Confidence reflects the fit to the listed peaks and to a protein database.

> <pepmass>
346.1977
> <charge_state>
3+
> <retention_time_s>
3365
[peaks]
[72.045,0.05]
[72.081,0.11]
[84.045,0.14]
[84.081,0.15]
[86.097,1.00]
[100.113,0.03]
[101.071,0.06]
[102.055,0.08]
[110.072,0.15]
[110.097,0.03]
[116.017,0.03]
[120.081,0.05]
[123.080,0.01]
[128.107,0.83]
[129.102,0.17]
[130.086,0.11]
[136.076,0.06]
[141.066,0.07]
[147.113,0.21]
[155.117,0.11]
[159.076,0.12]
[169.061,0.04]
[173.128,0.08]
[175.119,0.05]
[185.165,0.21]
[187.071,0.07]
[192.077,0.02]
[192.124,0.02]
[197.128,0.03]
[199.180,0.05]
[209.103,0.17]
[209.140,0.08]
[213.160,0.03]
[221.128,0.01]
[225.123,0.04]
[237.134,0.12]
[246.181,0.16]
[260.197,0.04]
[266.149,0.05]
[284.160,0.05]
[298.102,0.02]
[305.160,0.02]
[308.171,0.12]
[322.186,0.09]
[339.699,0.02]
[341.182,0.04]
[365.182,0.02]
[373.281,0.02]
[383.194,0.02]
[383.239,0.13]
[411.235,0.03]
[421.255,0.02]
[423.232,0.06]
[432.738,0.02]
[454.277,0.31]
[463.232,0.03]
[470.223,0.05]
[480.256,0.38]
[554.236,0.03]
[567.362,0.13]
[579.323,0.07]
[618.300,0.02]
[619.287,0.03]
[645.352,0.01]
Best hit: [Acetyl]-LQGEIAHVK - high
Mods: acetylation on the N-terminus
Matched intensity: 73%
Precursor neutral mass: 1035.571 Da
Stretches of unproven order: L1-Q2
Annotated peaks: 72.081 is Imm-V | 84.045 is Imm-E-H2O | 84.081 is Imm-K-NH3 | 86.097 is Imm-L/I | 101.071 is Imm-Q | 102.055 is Imm-E | 110.072 is Imm-H | 128.107 is a1+ | 129.102 is y1-H2O+ | 130.086 is y1-NH3+ | 147.113 is y1+ | 159.076 is internal GE-CO | 169.061 is internal GE-H2O | 187.071 is internal GE | 192.124 is y3++ | 209.103 is internal AH | 209.140 is internal HV-CO | 237.134 is internal HV | 246.181 is y2+ | 266.149 is b2-H2O+ | 284.160 is b2+ | 308.171 is internal AHV | 322.186 is internal IAH | 339.699 is y6-H2O++ | 341.182 is b3+ | 383.239 is y3+ | 421.255 is internal IAHV | 454.277 is y4+ | 470.223 is b4+ | 567.362 is y5+

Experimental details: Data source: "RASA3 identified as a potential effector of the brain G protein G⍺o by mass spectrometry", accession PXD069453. The specimen is from Mus musculus. Conditions of this sample: material: whole brain lysate immunoprecipitate; treatment: anti-Gαo IP, GDP; dose: 100 µM nucleotide; extract: gel plug in-gel tryptic digest. Enzymatic digestion was performed using trypsin. Acquired on Q Exactive Plus.